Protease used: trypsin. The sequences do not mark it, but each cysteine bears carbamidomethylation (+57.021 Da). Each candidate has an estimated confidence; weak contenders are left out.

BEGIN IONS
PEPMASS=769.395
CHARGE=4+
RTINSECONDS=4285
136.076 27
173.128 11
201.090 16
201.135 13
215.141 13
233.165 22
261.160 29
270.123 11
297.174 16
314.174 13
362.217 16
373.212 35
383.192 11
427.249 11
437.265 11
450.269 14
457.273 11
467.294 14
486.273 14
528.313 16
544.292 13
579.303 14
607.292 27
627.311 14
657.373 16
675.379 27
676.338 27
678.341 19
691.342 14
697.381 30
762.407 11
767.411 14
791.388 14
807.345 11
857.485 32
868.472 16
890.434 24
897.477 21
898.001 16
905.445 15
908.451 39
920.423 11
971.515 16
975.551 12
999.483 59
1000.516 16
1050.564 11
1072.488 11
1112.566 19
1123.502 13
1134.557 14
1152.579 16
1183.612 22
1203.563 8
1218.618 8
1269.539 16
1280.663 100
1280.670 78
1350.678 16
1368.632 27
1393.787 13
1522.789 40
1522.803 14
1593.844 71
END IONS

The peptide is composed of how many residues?
29 residues long.

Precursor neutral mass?
3073.551 Da, where the mass equals 4 times (m/z − 1.00728).

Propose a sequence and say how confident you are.
LFTLAESLGGYESLAELPAIMTHASVPEK
Est. probability: 99%
Alternative assignments: none found

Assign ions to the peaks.
373.212 y3, 767.411 y7, 999.483 y9, 1112.566 y10, 1183.612 y11, 1280.670 y12, 697.381 y13++, 1522.789 y14, 1593.844 y15, 897.477 y17++, 261.160 b2, 675.379 b6, 762.407 b7, 1152.579 b11, 457.273 b4-H2O, 528.313 b5-H2O, 657.373 b6-H2O, 857.485 b8-H2O, 971.515 b10-H2O, 1350.678 b13-H2O, 233.165 a2, 215.141 int TL, 314.174 int LAE, 136.076 imm(Y)

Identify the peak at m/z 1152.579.
The peak at m/z 1152.579 comes from b11, that is, the first 11 residues (LFTLAESLGGY), charge 1+.

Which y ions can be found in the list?
y3, y7, y9, y10, y11, y12, y13, y14, y15 and y17.

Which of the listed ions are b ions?
b2, b6, b7 and b11.